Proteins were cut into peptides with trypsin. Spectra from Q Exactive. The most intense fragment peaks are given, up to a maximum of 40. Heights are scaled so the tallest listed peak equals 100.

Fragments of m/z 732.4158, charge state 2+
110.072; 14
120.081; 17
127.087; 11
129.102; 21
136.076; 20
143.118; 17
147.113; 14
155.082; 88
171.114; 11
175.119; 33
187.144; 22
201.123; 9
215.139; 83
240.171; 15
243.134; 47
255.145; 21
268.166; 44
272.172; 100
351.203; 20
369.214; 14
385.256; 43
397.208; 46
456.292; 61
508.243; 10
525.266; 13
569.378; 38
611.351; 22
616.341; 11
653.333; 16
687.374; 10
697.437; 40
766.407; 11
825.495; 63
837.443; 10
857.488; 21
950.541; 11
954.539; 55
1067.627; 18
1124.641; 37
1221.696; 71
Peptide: IEPGLEQQIALPR
Confidence: 0.99
Also possible: n/a
Chemical formula: C65H110N18O20
Calculated mass: 1462.8144 Da
Matched intensity: 79%
Cleavages seen: 11 of 12
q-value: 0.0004
Precursor neutral mass: 1462.817 Da
Order taken from the database: I1-E2
Peak identities:
110.072; 14 [n/a]
120.081; 17 [n/a]
127.087; 11 [internal PG-CO]
129.102; 21 [n/a]
136.076; 20 [n/a]
143.118; 17 [internal GL-CO]
147.113; 14 [n/a]
155.082; 88 [internal PG]
171.114; 11 [internal GL]
175.119; 33 [y1]
187.144; 22 [n/a]
201.123; 9 [n/a]
215.139; 83 [a2]
240.171; 15 [n/a]
243.134; 47 [b2]
255.145; 21 [y2-NH3]
268.166; 44 [internal PGL]
272.172; 100 [y2]
351.203; 20 [n/a]
369.214; 14 [a4]
385.256; 43 [y3]
397.208; 46 [b4]
456.292; 61 [y4]
508.243; 10 [n/a]
525.266; 13 [internal PGLEQ]
569.378; 38 [y5]
611.351; 22 [y11(2+)]
616.341; 11 [n/a]
653.333; 16 [n/a]
687.374; 10 [n/a]
697.437; 40 [y6]
766.407; 11 [n/a]
825.495; 63 [y7]
837.443; 10 [n/a]
857.488; 21 [n/a]
950.541; 11 [n/a]
954.539; 55 [y8]
1067.627; 18 [y9]
1124.641; 37 [y10]
1221.696; 71 [y11]